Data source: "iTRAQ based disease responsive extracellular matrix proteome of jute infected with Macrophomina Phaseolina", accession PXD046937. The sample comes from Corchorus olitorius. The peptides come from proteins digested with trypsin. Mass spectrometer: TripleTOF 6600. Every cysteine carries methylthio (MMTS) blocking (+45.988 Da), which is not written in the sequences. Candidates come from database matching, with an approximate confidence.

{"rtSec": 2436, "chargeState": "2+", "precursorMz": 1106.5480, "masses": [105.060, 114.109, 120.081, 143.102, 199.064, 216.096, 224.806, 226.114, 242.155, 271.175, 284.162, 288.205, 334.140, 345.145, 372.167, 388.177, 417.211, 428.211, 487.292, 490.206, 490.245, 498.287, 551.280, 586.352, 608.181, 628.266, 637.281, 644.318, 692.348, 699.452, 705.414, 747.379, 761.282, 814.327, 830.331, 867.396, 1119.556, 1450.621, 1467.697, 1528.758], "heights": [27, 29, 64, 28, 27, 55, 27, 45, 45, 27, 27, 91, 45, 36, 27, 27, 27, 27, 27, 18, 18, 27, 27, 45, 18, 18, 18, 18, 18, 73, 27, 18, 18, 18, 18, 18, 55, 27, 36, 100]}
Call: DAFLQAVNSFPQFGTADDIR - 90%
PTMs: none
Molecular formula: C99H146N26O32
Precursor error: +9.9 ppm
Share of listed intensity explained: 30%
Taxon: Corchorus olitorius
Order not fixed by the main ion series: D1-F3, L4-V7, N8-F10, P11-F13, G14-D18, I19-R20
Matched peaks:
y2: 288.205
immonium F: 120.081
y10: 1119.556
b3: 334.140
int. GTAD: 345.145
y13: 1467.697
y2-NH3: 271.175
y10-H2O 2+: 551.280
y7: 747.379